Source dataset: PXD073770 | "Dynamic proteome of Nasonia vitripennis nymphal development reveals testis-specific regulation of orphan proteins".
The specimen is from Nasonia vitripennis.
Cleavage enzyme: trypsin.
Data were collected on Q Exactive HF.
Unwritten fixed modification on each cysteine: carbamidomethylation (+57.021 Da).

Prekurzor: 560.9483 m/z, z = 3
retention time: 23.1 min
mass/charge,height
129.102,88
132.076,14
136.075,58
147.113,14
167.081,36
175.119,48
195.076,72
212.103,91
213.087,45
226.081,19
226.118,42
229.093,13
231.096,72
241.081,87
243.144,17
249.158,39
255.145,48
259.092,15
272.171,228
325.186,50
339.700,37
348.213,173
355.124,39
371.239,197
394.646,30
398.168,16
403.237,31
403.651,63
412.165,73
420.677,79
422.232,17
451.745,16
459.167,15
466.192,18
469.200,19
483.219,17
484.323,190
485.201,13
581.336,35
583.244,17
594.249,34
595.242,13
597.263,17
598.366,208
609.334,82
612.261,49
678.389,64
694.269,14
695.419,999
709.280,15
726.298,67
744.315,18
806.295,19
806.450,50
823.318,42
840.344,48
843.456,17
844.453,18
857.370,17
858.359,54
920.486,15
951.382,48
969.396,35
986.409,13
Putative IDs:
#1 EENKENNQPNIVPR (near certain, 99%)
Molecular formula: C69H113N23O26; Calculated mass: 1679.8227 Da; Mass error: +0.2 ppm; Matched intensity: 75%; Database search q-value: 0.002; From protein: Peptidoglycan-recognition protein (100117452, A0A7M6UDC7); Location: 23-36; Observed mass: 1679.823 Da; Cleavage: one end was not made by the enzyme
Fragment annotation: y6+ 695.42 | y2+ 272.17 | y5+ 598.37 | y3+ 371.24 | y4+ 484.32 | y6++ 348.21 | PN internal 212.10 | b2-H2O+ 241.08 | b7-H2O++ 420.68 | a2+ 231.10 | b6-H2O+ 726.30 | y6-NH3+ 678.39 | b7+ 858.36 | y7-NH3+ 806.45 | PNI internal 325.19 | b5-H2O+ 612.26 | b7-H2O+ 840.34 | y1+ 175.12 | y2-NH3+ 255.15 | QP internal 226.12 | b3-H2O+ 355.12 | y6-NH3++ 339.70 | y5-NH3+ 581.34 | b8-NH3+ 969.40 | b6+ 744.32 | b4-H2O+ 483.22 | NK internal 243.14 | b2+ 259.09 | y8-NH3+ 920.49 | b8-NH3++ 485.20 | b8+ 986.41 | NN internal 229.09